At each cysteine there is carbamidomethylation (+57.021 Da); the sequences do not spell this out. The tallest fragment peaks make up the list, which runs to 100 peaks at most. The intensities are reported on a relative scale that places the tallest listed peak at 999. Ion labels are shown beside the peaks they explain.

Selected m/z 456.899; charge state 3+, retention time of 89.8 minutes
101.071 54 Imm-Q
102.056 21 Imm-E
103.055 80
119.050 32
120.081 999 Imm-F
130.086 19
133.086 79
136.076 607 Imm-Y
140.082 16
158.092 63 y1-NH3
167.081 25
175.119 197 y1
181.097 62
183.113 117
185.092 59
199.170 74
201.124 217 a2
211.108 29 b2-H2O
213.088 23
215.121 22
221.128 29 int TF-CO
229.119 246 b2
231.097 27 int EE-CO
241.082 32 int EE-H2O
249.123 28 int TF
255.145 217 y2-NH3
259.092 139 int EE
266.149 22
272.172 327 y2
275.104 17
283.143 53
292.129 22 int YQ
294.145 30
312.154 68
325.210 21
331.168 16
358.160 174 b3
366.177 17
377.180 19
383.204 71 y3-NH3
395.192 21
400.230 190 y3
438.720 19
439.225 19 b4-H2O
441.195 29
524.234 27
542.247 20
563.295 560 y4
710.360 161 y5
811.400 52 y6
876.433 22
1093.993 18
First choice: VEEVTTFYQPR [99%]
Modified residues: none; Formula: C62H93N15O20; Explained intensity: 81%; Neutral mass: 1367.675 Da

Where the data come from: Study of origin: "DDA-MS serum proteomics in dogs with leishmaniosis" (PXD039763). This sample is of Canis lupus familiaris origin. Peptides were generated by digestion with trypsin. For these measurements the instrument was Q Exactive.